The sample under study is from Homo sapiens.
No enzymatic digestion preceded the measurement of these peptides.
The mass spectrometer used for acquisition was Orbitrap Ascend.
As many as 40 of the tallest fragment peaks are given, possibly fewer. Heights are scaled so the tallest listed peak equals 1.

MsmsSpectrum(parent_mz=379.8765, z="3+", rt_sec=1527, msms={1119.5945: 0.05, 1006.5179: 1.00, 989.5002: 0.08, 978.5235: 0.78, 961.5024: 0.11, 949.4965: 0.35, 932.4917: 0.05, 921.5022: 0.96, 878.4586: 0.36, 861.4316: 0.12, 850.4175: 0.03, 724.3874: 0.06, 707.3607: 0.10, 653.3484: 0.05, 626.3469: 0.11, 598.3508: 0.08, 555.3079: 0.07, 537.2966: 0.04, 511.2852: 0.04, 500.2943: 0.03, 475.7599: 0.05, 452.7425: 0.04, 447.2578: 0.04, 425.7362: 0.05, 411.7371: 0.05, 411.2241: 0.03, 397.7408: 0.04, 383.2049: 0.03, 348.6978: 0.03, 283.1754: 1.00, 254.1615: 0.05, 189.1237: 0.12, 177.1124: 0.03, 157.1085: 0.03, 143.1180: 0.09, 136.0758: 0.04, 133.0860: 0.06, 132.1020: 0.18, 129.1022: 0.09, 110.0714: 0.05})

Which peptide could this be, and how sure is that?
- RPENRAPGAGL (confident)

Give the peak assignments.
132.1020 y1+, 189.1237 y2+, 254.1615 b2+, 383.2049 b3+, 411.2241 b7++, 653.3484 b5+, 707.3607 b6-NH3+, 724.3874 b6+, 861.4316 b8-NH3+, 878.4586 b8+, 921.5022 a9+, 949.4965 b9+, 978.5235 a10+, 989.5002 b10-NH3+, 1006.5179 b10+

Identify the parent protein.
Emerin (EMD, P50402), residues 207 to 217.